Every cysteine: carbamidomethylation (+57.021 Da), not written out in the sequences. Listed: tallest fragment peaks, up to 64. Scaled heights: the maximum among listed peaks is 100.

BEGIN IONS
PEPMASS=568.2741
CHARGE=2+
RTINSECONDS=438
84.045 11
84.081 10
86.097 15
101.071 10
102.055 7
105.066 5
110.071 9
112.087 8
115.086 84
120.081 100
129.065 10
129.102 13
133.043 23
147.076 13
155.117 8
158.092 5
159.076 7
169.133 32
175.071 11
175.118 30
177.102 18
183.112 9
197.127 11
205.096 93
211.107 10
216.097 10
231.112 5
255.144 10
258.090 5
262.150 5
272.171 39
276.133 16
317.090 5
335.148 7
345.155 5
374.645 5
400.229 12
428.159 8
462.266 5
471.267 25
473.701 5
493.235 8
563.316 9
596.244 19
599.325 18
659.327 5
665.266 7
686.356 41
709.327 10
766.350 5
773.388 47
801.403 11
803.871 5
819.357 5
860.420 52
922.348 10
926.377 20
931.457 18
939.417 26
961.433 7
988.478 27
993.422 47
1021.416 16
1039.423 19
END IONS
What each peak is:
Q-NH3 immonium	84.045
Q immonium	101.071
R-NH3 immonium	112.087
F immonium	120.081
int GA	129.065
int SS-CO	147.076
y1-NH3	158.092
int AS	159.076
int SS	175.071
y1	175.118
a2	177.102
b2	205.096
int SQ	216.097
y2-NH3	255.144
y2	272.171
b3	276.133
b4-H2O	345.155
y3	400.229
y4	471.267
y5	599.325
y6	686.356
y7	773.388
y8	860.420
y9	931.457
b10	961.433
y10	988.478
Rank 1: FGASSSQAQPR
Confidence: 90%
Also possible: -
Formula: C47H74N16O17; Error: -7.2 ppm; Share of listed intensity explained: 56%; Bond coverage: 10 of 10; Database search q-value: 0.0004; Species: Mus musculus

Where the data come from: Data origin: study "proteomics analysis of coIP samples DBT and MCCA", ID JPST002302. The origin of the sample is Mus musculus. Sample details: genotype: wild type; treatment: anti-MCCA antibody pull-down. Protein digestion was performed with trypsin. Acquired on Q Exactive with HCD.